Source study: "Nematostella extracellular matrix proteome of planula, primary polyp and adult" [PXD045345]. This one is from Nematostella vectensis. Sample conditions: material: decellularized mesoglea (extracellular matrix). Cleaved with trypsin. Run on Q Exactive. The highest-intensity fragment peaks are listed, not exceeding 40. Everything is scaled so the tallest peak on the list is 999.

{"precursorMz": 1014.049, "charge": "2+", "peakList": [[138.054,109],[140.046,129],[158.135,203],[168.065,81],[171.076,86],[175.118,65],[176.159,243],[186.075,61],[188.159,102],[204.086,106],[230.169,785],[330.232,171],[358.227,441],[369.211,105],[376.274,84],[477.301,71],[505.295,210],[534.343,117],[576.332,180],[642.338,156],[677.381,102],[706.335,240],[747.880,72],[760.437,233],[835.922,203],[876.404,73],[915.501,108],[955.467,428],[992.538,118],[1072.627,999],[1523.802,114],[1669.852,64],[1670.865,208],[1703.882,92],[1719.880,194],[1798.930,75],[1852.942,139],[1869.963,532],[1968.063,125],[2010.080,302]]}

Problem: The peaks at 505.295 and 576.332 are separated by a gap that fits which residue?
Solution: Observed difference: 71.037. Matching residue: alanine (A). Residue mass: 71.037.

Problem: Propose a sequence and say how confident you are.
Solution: [+229.1629]-QFATYDGVRPEASK[+229.1629]
Confidence: high, 99%

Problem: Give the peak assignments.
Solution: intact tag 230.169; a(1) 330.232; b(1) 358.227; y(1) 376.274; a(2) 477.301; b(2) 505.295; y(3) 534.343; b(3) 576.332; b(4) 677.381; y(5) 760.437; b(6) 955.467; y(8) 1072.627